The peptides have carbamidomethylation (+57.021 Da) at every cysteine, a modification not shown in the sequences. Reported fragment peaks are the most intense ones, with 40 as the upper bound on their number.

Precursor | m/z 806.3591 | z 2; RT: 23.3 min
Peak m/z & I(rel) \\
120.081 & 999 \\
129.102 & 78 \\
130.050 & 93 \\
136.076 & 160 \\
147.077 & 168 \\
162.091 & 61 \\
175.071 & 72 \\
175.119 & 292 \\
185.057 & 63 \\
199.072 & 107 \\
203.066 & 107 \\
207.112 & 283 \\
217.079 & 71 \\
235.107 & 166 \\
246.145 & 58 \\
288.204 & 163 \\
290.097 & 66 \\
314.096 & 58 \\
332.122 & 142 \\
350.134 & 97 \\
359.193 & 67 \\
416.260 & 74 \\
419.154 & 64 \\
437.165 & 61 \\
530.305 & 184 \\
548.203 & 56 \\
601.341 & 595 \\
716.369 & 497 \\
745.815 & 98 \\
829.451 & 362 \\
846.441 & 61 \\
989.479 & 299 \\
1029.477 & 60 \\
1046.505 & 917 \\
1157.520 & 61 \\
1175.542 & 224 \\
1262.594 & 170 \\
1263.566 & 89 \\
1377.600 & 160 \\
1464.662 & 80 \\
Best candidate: FSDSEGCLDANQIR - near certain
Modified residues: only the fixed ones
Elemental formula: C65H102N20O26S
Monoisotopic mass: 1610.6995 Da
Precursor error: +2.6 ppm
Intensity explained: 83%
Protein's organism: Toxoplasma gondii
Neutral mass: 1610.704 Da
Residues whose order the peaks leave open: F1-S2
Assigned peaks: 120.081 Imm-F | 175.071 internal SD-CO | 175.119 y1 | 185.057 internal SD-H2O | 203.066 internal SD | 207.112 a2 | 235.107 b2 | 288.204 y2 | 290.097 internal SDS | 332.122 b3-H2O | 350.134 b3 | 416.260 y3 | 419.154 b4-H2O | 437.165 b4 | 530.305 y4 | 548.203 b5-H2O | 601.341 y5 | 716.369 y6 | 829.451 y7 | 989.479 y8 | 1029.477 y9-NH3 | 1046.505 y9 | 1157.520 y10-H2O | 1175.542 y10 | 1262.594 y11 | 1377.600 y12

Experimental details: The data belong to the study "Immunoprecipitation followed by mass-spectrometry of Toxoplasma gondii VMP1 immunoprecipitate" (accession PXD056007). Derived from Toxoplasma gondii RH. Conditions of this sample: strain: RH TIR1; material: tachyzoites grown in human foreskin fibroblasts; genotype: parental (RHTIR1); treatment: no auxin (IAA); time: 48 h post-infection; extract: anti-HA immunoprecipitate. Digestion: trypsin. Fragmentation: HCD; instrument: Q Exactive HF.